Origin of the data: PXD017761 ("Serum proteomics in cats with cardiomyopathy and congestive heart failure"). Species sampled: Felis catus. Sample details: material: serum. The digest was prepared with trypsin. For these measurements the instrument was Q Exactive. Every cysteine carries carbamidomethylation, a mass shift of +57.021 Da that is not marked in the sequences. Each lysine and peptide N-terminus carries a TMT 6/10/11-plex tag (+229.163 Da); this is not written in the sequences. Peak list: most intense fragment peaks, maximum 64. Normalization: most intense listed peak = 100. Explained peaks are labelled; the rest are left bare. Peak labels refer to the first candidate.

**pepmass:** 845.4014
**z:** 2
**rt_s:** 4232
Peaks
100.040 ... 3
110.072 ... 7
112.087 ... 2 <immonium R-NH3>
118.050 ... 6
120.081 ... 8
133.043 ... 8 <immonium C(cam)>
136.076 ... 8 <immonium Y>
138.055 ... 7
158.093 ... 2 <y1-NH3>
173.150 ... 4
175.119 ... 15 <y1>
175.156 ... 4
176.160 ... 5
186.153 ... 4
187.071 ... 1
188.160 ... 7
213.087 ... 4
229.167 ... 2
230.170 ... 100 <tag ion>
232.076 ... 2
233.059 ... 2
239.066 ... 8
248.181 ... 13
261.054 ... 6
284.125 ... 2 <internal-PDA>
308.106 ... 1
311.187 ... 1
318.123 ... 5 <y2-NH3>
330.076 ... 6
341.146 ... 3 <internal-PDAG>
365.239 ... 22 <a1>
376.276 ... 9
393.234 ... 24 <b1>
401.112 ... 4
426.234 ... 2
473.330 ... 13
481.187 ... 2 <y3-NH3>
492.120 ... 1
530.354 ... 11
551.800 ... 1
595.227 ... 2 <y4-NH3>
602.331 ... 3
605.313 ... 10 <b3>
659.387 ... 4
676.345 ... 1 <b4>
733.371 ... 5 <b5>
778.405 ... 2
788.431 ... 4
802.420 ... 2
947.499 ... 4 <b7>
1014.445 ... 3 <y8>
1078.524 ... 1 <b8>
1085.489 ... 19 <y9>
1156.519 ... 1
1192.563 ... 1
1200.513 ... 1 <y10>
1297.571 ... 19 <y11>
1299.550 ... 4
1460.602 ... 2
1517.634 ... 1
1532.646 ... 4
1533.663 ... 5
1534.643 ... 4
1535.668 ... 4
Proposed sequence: YPDAGLTMNYCR
Conf.: firm
Mods: only the fixed ones
Chemical formula: C70[13C]4H113N18[15N]O22S2
Monoisotopic mass: 1688.7854 Da
Error: +1.7 ppm
Source protein: Plasminogen (PLG, A0ABI7ZLQ3)
Location: 418-429
Protein's organism: Felis catus
Neutral mass: 1688.788 Da
Stretches of unproven order: L6-T7, N9-C11